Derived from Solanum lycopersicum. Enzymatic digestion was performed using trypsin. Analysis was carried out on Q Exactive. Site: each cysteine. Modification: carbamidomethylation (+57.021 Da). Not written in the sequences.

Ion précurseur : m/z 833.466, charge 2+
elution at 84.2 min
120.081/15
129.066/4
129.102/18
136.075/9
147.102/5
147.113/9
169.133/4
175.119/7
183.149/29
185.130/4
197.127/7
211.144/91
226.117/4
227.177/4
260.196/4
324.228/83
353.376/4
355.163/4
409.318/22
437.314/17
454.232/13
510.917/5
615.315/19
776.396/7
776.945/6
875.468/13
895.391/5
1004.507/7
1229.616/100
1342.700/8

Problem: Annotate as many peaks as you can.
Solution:
y1 +K 147.113
y2 +L 260.196
y7 776.396
y8 +V 875.468
y9 +E 1004.507
y11 +PQ 1229.616
y11^2+ 615.315
y12 +L 1342.700
b2 +LP 211.144
b3 +L 324.228
b4 +L 437.314
y1-H2O 129.102
a2 183.149
a4 409.318
int AL 185.130
int PQ 226.117
int LL 227.177
int PQE 355.163
int PQEV 454.232

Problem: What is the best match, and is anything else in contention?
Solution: LPLLPQEVCGVEALK
Certainty: high, 99%
Other possibilities: nothing close

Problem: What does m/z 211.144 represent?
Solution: The peak at m/z 211.144 is assigned to b2, which represents the first 2 residues (LP), charge 1+.

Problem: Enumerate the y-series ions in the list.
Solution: y1, y2, y7, y8, y9, y11 and y12.

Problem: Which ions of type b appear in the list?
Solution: b2, b3 and b4.

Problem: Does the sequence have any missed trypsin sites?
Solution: Count: 0.